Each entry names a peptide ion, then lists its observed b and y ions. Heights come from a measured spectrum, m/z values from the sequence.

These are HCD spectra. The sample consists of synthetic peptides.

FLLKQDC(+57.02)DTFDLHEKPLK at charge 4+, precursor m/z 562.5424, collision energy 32
147.113	100	y1
251.154	25	y6^3+
260.197	17	y2
261.160	60	b2
357.250	62	y3
376.227	27	y6^2+
432.769	42	y7^2+
563.816	25	y9^2+
625.309	55	y15^3+
663.003	70	y16^3+
671.854	28	y11^2+
700.698	26	y17^3+
809.383	40	y13^2+
873.412	75	y14^2+
937.459	18	y15^2+

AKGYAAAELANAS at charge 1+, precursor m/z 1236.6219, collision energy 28
200.139	3	b2
257.161	2	b3
420.224	6	b4
475.251	3	y5
491.261	26	b5
562.298	42	b6
604.294	2	y6
633.336	53	b7
675.331	4	y7
746.368	5	y8
762.378	72	b8
817.405	3	y9
875.462	96	b9
946.499	100	b10
1037.490	5	y11
1060.542	54	b11
1131.579	92	b12
1165.585	3	y12

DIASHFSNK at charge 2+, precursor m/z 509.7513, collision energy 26
147.113	10	y1
229.118	48	b2
261.156	5	y2
300.155	15	b3
316.661	7	y5^2+
348.188	11	y3
360.177	10	y6^2+
387.187	7	b4
395.696	55	y7^2+
452.238	17	y8^2+
495.256	22	y4
524.246	9	b5
632.315	28	y5
671.315	8	b6
719.347	41	y6
758.347	6	b7
790.384	100	y7
872.390	9	b8

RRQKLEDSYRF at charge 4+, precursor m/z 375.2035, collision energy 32
157.108	5	b2^2+
166.086	11	y1
221.138	19	b3^2+
228.154	4	b5^3+
243.129	3	y3^2+
271.168	2	b6^3+
285.185	47	b4^2+
286.645	3	y4^2+
309.510	9	b7^3+
313.210	3	b2
322.187	45	y2
338.521	3	b8^3+
341.727	13	b5^2+
406.248	56	b6^2+
441.268	12	b3
444.909	6	b10^3+
463.762	41	b7^2+
485.251	100	y3
507.278	8	b8^2+
569.363	2	b4
572.283	92	y4
588.810	3	b9^2+
687.310	37	y5
816.352	7	y6

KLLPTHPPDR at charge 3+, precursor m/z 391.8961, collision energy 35
175.119	55	y1
242.186	2	b2
242.629	28	y4^2+
290.146	4	y2
311.159	18	y5^2+
355.270	5	b3
361.683	4	y6^2+
387.199	36	y3
410.209	27	y7^2+
466.751	7	y8^2+
484.251	100	y4
500.285	3	b9^2+
523.293	2	y9^2+
553.371	4	b5
621.310	9	y5
690.430	2	b6
722.358	9	y6
819.411	16	y7

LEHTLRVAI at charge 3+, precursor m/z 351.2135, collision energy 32
132.102	48	y1
203.139	10	y2
243.134	10	b2
375.716	60	b6^2+
380.193	7	b3
405.253	17	y7^2+
425.251	11	b7^2+
458.309	29	y4
460.769	11	b8^2+
571.393	30	y5
672.440	100	y6
750.426	6	b6

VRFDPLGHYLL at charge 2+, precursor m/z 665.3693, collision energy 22
245.186	3	y2
408.249	4	y3
461.748	27	b8^2+
518.272	21	b4
543.280	78	b9^2+
545.308	3	y4
599.822	100	b10^2+
602.330	4	y5
728.409	5	b6
785.430	3	b7
812.466	17	y7
922.489	9	b8
1085.553	4	b9

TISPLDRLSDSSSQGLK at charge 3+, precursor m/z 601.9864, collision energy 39
147.113	100	y1
215.139	78	b2
260.197	21	y2
302.171	10	b3
317.218	48	y3
445.277	6	y4
532.309	9	y5
589.312	18	y11^2+
619.341	10	y6
646.826	13	y12^2+
703.368	33	y13^2+
706.373	27	y7
751.894	48	y14^2+
795.410	80	y15^2+
908.432	11	y9
1021.516	6	y10
1272.643	6	b12
1292.644	5	y12

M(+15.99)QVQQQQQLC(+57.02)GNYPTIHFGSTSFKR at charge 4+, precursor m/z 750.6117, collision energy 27
175.119	7	y1
276.101	17	b2
375.170	23	b3
459.914	2	y12^3+
503.228	26	b4
533.775	7	y9^2+
590.317	2	y10^2+
624.633	14	y16^3+
631.287	21	b5
640.841	1	y11^2+
662.328	6	y17^3+
689.367	46	y12^2+
705.014	2	y18^3+
747.701	2	y19^3+
759.345	20	b6
770.899	18	y13^2+
782.416	8	y7
827.920	12	y14^2+
856.431	64	y15^2+
887.404	12	b7
929.484	8	y8
936.446	100	y16^2+
992.989	48	y17^2+
1015.463	10	b8
1057.018	11	y18^2+
1066.543	13	y9
1121.047	2	y19^2+
1128.547	4	b9
1179.627	2	y10
1280.675	1	y11
1377.727	7	y12

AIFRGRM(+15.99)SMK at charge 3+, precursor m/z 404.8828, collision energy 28
147.113	100	y1
185.128	19	b2
278.153	11	y2
351.214	11	b6^2+
468.248	67	b8^2+
514.760	72	y8^2+
533.768	74	b9^2+
571.302	42	y9^2+

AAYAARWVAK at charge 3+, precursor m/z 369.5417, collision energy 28
143.081	29	b2
147.113	36	y1
218.150	29	y2
306.145	4	b3
317.218	3	y3
330.203	1	y5^2+
365.722	12	y6^2+
377.182	1	b4
401.240	48	y7^2+
482.772	100	y8^2+
503.298	3	y4
518.290	41	y9^2+
604.320	1	b6
659.399	4	y5
730.436	23	y6
801.473	37	y7
889.468	9	b8
964.536	2	y8

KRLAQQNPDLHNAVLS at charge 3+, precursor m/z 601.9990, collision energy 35
106.050	21	y1
110.071	22	imm H
219.134	34	y2
235.166	2	b4^2+
299.195	4	b5^2+
363.224	12	b6^2+
420.246	25	b7^2+
469.325	4	b4
526.286	22	b9^2+
582.828	12	b10^2+
597.383	10	b5
651.357	40	b11^2+
708.379	51	b12^2+
725.442	10	b6
743.897	100	b13^2+
793.432	49	b14^2+
839.485	23	b7
849.974	6	b15^2+
965.505	4	y9
1051.564	18	b9
1164.648	8	b10